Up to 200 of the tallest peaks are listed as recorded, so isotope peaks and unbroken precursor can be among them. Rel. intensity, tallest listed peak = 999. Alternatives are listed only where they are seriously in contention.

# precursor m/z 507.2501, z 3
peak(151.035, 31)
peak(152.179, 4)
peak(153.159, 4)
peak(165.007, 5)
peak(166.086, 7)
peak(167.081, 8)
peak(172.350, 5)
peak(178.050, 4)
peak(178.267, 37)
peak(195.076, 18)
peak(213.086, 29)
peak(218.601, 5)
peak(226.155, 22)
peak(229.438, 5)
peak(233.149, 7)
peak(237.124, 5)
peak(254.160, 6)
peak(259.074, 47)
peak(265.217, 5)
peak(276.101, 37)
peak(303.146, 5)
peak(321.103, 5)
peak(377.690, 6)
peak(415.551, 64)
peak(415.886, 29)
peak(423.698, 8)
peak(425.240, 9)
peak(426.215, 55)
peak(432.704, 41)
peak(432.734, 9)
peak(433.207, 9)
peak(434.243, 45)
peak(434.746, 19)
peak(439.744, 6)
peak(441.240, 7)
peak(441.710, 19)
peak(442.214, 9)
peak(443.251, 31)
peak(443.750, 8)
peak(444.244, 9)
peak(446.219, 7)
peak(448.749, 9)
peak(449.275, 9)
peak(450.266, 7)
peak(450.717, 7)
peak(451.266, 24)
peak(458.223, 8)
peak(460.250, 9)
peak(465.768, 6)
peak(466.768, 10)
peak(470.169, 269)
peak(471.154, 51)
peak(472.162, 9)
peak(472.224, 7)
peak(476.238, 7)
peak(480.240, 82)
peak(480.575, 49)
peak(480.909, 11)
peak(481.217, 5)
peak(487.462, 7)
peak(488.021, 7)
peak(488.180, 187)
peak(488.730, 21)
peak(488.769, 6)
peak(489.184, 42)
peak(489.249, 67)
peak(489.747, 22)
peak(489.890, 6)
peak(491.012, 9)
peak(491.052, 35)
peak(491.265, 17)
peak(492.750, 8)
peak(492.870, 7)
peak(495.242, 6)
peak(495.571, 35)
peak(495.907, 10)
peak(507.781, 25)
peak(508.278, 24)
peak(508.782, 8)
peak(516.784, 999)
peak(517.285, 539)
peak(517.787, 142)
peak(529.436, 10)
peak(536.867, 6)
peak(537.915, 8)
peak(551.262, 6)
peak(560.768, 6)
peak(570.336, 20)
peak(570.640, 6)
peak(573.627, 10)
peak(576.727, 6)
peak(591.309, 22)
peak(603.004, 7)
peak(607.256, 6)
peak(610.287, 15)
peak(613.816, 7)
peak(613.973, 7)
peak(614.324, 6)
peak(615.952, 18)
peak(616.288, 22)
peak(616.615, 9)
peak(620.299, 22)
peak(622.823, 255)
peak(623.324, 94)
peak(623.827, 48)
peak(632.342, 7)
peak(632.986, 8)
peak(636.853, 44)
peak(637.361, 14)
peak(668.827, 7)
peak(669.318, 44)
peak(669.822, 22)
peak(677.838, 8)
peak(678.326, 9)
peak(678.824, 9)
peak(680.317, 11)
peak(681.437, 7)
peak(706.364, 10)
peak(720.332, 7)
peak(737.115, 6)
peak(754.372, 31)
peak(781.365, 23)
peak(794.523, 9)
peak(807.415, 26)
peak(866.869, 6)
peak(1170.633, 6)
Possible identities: {"QM(ox)PDPKTFKQHF": "90%"}
Backbone bonds with an ion: 6 of 11
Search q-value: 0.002
From protein: Zinc finger protein 706 (ZNF706, Q9Y5V0)
Stretches of unproven order: Q1-M2, P3-D4, P5-K6, F8-Q10
Ion assignments: 166.086 y1, 213.086 internal PD, 226.155 internal PK, 259.074 b2-17, 276.101 b2, 303.146 y2, 415.551 y10^3, 415.886 y10^3 M+1, 470.169 b4-18, 471.154 b4-17, 472.224 b8-18^2, 488.180 b4, 489.184 b4 M+1, 516.784 y8^2, 517.285 y8^2 M+1, 517.787 y8^2 M+2, 613.816 y10-18^2, 614.324 y10-18^2 M+1, 622.823 y10^2, 623.324 y10^2 M+1, 623.827 y10^2 M+2, 668.827 b11-18^2, 669.318 b11-17^2, 669.822 b11-17^2 M+1, 677.838 b11^2, 706.364 y5, 807.415 y6

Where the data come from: The sample was sourced from Homo sapiens. Recorded for this sample: extract: HLA ligand immunoaffinity purification; method: Orbitrap Fusion Lumos DDA. Data were acquired on peptides that had not been treated with a protease. Fragmentation was carried out by CID.